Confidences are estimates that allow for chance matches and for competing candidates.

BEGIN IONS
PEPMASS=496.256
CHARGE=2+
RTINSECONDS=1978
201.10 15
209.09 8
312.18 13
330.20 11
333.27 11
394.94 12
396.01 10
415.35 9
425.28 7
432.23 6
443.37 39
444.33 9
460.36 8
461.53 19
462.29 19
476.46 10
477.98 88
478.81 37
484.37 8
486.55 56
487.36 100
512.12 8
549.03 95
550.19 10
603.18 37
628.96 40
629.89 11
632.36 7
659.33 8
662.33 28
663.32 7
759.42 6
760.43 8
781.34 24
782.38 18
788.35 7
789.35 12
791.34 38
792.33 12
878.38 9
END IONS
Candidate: LSELSEASR (confidence 99%)
PTMs: none
Theoretical neutral mass: 990.4982 Da
Share of listed intensity explained: 37%
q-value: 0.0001
Neutral mass: 990.497 Da
Peak annotations: 201.10 b2, 312.18 b3-H2O, 330.20 b3, 333.27 y3, 425.28 b4-H2O, 443.37 b4, 444.33 b4+i, 462.29 y4, 487.36 precursor-H2O^2, 659.33 b6, 662.33 y6, 663.32 y6+i, 791.34 y7, 792.33 y7+i, 878.38 y8

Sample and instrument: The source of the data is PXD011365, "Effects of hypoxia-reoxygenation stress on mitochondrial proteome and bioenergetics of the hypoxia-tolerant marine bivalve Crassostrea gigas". The sample was prepared from Magallana gigas. Proteolytic enzyme: trypsin. The spectra were recorded with CID fragmentation. Expect fragment mass errors of up to 0.5 m/z.